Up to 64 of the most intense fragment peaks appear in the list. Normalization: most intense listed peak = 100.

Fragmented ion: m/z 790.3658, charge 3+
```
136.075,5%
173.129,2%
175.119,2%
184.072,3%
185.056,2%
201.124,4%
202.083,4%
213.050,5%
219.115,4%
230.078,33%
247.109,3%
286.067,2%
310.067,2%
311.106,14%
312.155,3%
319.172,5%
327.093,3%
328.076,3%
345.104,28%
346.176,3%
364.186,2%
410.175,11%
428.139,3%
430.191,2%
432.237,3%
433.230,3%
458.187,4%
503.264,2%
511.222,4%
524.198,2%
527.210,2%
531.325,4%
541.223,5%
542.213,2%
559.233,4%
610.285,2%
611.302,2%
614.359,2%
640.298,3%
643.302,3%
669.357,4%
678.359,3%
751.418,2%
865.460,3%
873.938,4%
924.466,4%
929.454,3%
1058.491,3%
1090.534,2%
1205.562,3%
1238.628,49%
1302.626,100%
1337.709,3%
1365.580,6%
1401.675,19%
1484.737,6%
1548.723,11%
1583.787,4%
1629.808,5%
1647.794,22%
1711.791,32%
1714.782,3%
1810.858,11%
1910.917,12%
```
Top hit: NDDLTVYM[Oxidation]VPFENHM[Oxidation]VLGSR, almost certain, 99%
Modified residues: oxidation on M8 and oxidation on M15
Theoretical neutral mass: 2368.0828 Da
Error: -3.0 ppm
Share of listed intensity explained: 81%
Bonds covered: 14 of 19
Source protein: Glycerol-3-phosphate dehydrogenase (Gpo3, Q8MR87)
Organism: Drosophila melanogaster
Observed mass: 2368.076 Da
Marked peaks: 136.075 [imm(Y)], 173.129 [int. TV-CO], 175.119 [y1], 201.124 [int. TV], 202.083 [a2], 213.050 [b2-NH3], 219.115 [int. M[Oxidation]V-CO], 230.078 [b2], 247.109 [int. M[Oxidation]V], 311.106 [int. YM[Oxidation]], 319.172 [y3], 327.093 [b3-H2O], 328.076 [b3-NH3], 345.104 [b3], 346.176 [int. TVY-H2O], 364.186 [int. TVY], 410.175 [int. VYM[Oxidation]], 430.191 [a4], 458.187 [b4], 511.222 [int. TVYM[Oxidation]], 531.325 [y5], 541.223 [b5-H2O], 542.213 [b5-NH3], 559.233 [b5], 614.359 [y6-CH4SO], 640.298 [b6-H2O], 643.302 [y11-NH3 2+], 678.359 [y6], 751.418 [y7-CH4SO], 865.460 [y8-CH4SO], 929.454 [y8], 1058.491 [y9], 1205.562 [y10], 1238.628 [y11-CH4SO], 1302.626 [y11], 1484.737 [y13-CH4SO], 1548.723 [y13], 1647.794 [y14-CH4SO], 1711.791 [y14], 1810.858 [y15]

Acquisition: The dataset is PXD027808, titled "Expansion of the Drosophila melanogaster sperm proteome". The sample derives from Drosophila melanogaster. Sample details: strain: w1118; material: sperm from seminal vesicles; time: 7 days old; medium: cornmeal medium. Protease: trypsin. Spectrometer: Q Exactive.